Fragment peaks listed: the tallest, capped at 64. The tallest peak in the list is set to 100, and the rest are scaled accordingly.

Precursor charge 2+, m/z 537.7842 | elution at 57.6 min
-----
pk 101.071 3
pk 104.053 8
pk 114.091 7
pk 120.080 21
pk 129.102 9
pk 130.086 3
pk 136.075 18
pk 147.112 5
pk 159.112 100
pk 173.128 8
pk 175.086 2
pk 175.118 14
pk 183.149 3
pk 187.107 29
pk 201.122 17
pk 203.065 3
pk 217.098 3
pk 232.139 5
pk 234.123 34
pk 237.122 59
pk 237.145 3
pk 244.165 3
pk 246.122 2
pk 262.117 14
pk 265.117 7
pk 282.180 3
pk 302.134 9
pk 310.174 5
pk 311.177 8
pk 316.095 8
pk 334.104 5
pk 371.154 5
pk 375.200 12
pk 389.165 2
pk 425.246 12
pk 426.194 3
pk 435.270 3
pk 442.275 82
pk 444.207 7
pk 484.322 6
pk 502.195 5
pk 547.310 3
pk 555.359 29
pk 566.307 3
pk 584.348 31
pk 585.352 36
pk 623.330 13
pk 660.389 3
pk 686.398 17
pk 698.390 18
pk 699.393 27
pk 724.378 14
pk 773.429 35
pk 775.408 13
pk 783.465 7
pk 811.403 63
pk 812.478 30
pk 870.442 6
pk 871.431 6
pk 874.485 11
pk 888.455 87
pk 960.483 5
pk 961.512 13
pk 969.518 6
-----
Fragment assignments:
104.053 → immonium M
159.112 → a2+
175.118 → y1+
187.107 → b2+
203.065 → int DS
232.139 → y2+
302.134 → b3+
316.095 → int DSM-H2O
334.104 → int DSM
371.154 → b4-H2O+
389.165 → b4+
425.246 → y4-NH3+
442.275 → y4+
502.195 → b5-H2O+
555.359 → y5+
686.398 → y6+
773.429 → y7+
870.442 → y8-H2O+
871.431 → y8-NH3+
888.455 → y8+
969.518 → y9-H2O+
Best candidate: SVDSMIPIGR - 0.99
PTMs: none; Formula: C45H79N13O15S; Theoretical neutral mass: 1073.5539 Da; Bond coverage: 7 of 9; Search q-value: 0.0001; Protein's organism: Vibrio cholerae; Observed mass: 1073.554 Da; Order not shown by the fragments: S1-V2, P7-I8

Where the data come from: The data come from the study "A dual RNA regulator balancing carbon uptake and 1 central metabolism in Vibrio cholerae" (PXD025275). The origin of the sample is Vibrio cholerae O1 biovar El Tor str. N16961. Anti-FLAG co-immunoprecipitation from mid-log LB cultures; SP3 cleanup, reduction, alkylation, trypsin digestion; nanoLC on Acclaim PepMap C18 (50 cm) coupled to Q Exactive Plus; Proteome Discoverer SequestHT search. Sample details: material: cell lysate immunoprecipitate; genotype: wild type with SPA-tagged vcdP over-expression plasmid; treatment: anti-FLAG pull-down; medium: LB; time: mid-log phase. Enzyme used for proteolysis: trypsin. Fragmentation was carried out by HCD, with Q Exactive Plus as the instrument.